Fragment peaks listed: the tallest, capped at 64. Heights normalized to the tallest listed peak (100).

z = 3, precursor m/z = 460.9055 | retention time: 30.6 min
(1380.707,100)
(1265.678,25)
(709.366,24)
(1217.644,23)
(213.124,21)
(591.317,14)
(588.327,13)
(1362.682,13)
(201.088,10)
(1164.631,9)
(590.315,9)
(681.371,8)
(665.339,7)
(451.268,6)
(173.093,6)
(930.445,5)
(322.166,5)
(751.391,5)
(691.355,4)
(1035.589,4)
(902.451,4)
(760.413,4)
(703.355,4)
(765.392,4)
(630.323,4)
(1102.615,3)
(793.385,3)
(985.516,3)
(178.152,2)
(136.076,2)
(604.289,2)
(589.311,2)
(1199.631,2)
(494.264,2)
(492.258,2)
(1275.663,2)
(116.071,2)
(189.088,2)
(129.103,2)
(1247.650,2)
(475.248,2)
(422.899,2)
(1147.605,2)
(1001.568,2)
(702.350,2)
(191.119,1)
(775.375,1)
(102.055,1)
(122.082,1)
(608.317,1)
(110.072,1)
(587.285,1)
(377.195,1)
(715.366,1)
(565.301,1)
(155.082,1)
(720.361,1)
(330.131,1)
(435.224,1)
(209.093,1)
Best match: DTERKYHLRY, firm
Modifications: none
Precursor error: +0.1 ppm
Matched intensity: 53%
From protein: Putative E3 ubiquitin-protein ligase UNKL (UNKL, Q9H9P5)
Order not shown by the fragments: R4-K5, L8-R9
Identified fragments: 102.055 = imm. E; 110.072 = imm. H; 136.076 = imm. Y; 189.088 = a2; 451.268 = y3; 588.327 = y4; 591.317 = b9-H2O^2+; 630.323 = b5; 751.391 = y5; 765.392 = a6; 775.375 = b6-H2O; 793.385 = b6; 902.451 = a7; 930.445 = b7; 1035.589 = y7; 1147.605 = y8-NH3; 1164.631 = y8; 1199.631 = b9; 1265.678 = y9; 1380.707 = prec

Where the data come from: Species sampled: Homo sapiens. The sample: strain: HCT116; material: colon cancer cells. Proteolytic digestion was not part of the sample preparation. The instrument was Orbitrap Fusion Lumos.